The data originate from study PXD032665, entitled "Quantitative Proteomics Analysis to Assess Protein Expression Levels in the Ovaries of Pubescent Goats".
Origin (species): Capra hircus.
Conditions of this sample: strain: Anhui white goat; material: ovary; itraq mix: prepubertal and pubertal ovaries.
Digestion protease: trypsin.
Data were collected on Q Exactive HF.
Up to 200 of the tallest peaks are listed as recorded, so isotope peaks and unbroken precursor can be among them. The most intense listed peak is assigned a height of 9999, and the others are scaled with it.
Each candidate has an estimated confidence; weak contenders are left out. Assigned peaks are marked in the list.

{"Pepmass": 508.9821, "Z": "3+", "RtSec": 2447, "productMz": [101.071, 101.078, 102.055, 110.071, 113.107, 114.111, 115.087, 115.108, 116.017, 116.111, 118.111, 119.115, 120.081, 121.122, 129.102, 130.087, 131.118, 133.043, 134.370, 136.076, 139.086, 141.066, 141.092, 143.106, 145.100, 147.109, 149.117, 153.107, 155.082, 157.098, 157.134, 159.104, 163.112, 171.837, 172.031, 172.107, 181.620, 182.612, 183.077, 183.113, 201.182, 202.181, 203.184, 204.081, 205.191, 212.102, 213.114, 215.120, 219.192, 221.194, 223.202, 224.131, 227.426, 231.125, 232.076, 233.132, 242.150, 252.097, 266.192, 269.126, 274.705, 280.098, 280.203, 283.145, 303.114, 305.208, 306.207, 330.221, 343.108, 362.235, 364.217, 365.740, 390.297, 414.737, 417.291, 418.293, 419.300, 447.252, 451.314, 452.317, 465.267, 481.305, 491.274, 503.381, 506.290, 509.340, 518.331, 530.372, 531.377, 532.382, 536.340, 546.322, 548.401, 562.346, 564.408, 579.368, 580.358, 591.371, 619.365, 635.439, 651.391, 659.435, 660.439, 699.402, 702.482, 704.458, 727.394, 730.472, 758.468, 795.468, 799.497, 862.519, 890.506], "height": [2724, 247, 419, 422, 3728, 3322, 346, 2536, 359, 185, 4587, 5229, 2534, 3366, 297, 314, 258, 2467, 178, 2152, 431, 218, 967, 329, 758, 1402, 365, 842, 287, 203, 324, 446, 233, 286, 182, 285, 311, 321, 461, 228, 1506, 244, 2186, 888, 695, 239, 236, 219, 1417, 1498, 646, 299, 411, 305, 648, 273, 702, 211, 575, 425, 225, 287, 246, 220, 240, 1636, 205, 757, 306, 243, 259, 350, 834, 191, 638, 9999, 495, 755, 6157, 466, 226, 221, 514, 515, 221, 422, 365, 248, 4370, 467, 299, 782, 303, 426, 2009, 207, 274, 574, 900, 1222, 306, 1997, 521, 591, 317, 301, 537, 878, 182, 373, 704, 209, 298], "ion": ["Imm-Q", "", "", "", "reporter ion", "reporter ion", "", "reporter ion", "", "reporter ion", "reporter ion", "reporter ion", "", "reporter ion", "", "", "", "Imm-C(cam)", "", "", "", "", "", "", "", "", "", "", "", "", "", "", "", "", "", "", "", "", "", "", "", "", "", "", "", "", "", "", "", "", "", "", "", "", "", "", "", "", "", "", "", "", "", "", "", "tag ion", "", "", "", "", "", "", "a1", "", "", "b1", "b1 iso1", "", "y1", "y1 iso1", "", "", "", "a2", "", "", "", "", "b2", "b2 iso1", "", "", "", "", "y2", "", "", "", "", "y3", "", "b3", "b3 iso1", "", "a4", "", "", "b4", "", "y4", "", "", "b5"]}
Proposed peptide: [iTRAQ8plex]-LIQAC[Carbamidomethyl]ALK[iTRAQ8plex]
Assignment confidence: almost certain, 99%
Formula: C54[13C]14H121N17[15N]2O17S
Theoretical neutral mass: 1523.9319 Da
Protein match: Leucine-rich PPR motif-containing protein, mitochondrial (LRPPRC, A0A452FEX5)
Residues: 1142-1149
Stretches of unproven order: none